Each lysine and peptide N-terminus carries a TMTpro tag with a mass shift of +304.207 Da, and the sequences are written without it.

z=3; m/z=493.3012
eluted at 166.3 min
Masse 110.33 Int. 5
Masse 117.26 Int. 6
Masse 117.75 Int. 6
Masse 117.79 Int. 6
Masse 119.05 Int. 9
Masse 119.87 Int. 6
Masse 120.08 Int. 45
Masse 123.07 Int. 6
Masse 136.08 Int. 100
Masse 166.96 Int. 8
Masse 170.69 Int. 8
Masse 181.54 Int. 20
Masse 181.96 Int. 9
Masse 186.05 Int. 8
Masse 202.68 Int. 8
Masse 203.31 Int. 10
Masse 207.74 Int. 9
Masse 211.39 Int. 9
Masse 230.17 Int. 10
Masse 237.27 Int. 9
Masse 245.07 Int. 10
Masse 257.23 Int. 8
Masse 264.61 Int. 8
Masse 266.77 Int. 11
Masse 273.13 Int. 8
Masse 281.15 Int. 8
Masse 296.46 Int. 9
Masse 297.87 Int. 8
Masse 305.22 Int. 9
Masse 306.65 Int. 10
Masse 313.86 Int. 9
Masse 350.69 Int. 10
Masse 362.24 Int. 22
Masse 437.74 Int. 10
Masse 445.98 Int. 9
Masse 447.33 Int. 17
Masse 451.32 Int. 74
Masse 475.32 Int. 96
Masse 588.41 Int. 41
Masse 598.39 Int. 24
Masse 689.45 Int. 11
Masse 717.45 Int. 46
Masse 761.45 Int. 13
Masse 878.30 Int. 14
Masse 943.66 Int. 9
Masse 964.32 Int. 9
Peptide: GLLEYFK [0.99]
Mods: only the fixed ones; Precursor mass error: -1.3 ppm; Intensity explained: 62%; Bonds covered: 6 of 6; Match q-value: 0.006; Order not shown by the fragments: none
Fragment annotation: {"Imm-Y": 136.08, "b2": 475.32, "y1": 451.32, "b4": 717.45, "Imm-F": 120.08, "b3": 588.41, "y2": 598.39, "b1": 362.24, "a2": 447.33, "y3": 761.45, "a4": 689.45, "whole tag": 305.22}

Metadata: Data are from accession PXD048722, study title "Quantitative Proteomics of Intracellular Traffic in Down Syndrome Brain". Source species: Mus musculus. Experimental condition: strain: Ts65Dn x B6C3F1 offspring; material: cerebral cortex synaptic fraction; extract: Triton-insoluble synaptic fraction. Proteolysis was carried out with trypsin. The spectra were recorded on Orbitrap Fusion.